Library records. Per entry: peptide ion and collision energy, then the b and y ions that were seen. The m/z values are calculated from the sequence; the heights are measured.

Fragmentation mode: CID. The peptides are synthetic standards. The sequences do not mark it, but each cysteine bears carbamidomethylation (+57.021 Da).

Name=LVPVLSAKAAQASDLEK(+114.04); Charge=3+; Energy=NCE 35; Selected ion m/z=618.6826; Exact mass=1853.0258
n	mass/charge	RelativeIntensity	Annotation
1	213.160	111	b2
2	390.198	388	y2
3	488.241	55	y8++
4	503.282	555	y3
5	575.353	55	b12++
6	609.397	55	b6
7	666.841	222	y12++
8	676.383	277	b14++
9	723.383	111	y13++
10	732.925	277	b15++
11	797.446	166	b16++
12	821.444	999	y15++
//

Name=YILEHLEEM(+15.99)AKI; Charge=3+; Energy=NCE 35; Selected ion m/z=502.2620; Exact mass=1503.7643
n	mass/charge	RelativeIntensity	Annotation
1	277.155	70	b2
2	493.752	40	y8++
3	558.274	30	y9++
4	607.312	10	y5
5	614.816	999	y10++
6	671.358	80	y11++
7	687.342	30	b11++
//

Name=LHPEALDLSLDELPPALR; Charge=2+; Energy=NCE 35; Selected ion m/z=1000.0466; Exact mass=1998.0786
n	mass/charge	RelativeIntensity	Annotation
1	456.293	50	y4
2	477.246	20	b4
3	548.283	20	b5
4	553.346	999	y5
5	555.811	20	y10++
6	612.353	10	y11++
7	661.367	60	b6
8	666.430	130	y6
9	667.335	30	b12++
10	726.409	10	y13++
11	776.394	110	b7
12	795.472	110	y7
13	874.975	689	y16++
14	889.478	120	b8
15	910.499	160	y8
16	943.505	70	y17++
17	976.510	60	b9
18	1023.583	90	y9
19	1089.594	50	b10
20	1110.615	210	y10
21	1204.621	100	b11
22	1223.699	170	y11
23	1333.663	100	b12
24	1338.726	130	y12
25	1446.747	709	b13
26	1451.810	70	y13
27	1522.848	40	y14
28	1543.800	20	b14
29	1651.890	10	y15
30	1748.943	430	y16
31	1824.974	20	b17
//

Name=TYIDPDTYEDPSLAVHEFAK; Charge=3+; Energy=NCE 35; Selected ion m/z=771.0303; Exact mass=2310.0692
n	mass/charge	RelativeIntensity	Annotation
1	265.118	80	b2
2	378.202	30	b3
3	493.229	60	b4
4	494.261	20	y4
5	753.367	40	y13++
6	803.891	30	y14++
7	861.404	20	y15++
8	909.931	749	y16++
9	967.444	569	y17++
10	969.420	10	b8
11	1023.986	999	y18++
12	1098.594	40	y10
13	1213.621	20	y11
//

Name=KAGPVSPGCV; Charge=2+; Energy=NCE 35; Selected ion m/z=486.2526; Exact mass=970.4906
n	mass/charge	RelativeIntensity	Annotation
1	200.139	30	b2
2	257.161	20	b3
3	278.117	50	y2
4	335.138	20	y3
5	427.713	999	b9++
6	432.191	799	y4
7	453.282	759	b5
8	519.223	739	y5
9	540.314	719	b6
10	637.367	20	b7
11	694.388	80	b8
12	715.344	40	y7
13	772.366	80	y8
14	854.419	210	b9
//

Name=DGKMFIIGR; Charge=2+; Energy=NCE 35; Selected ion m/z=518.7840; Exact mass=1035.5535
n	mass/charge	RelativeIntensity	Annotation
1	173.056	20	b2
2	175.119	30	y1
3	232.140	80	y2
4	301.151	90	b3
5	345.224	190	y3
6	346.675	20	b6++
7	368.712	10	y6++
8	403.217	50	b7++
9	431.728	30	b8++
10	432.191	300	b4
11	432.760	200	y7++
12	458.309	340	y4
13	461.271	989	y8++
14	579.260	120	b5
15	605.377	909	y5
16	692.344	110	b6
17	736.417	999	y6
18	805.428	50	b7
19	862.449	20	b8
//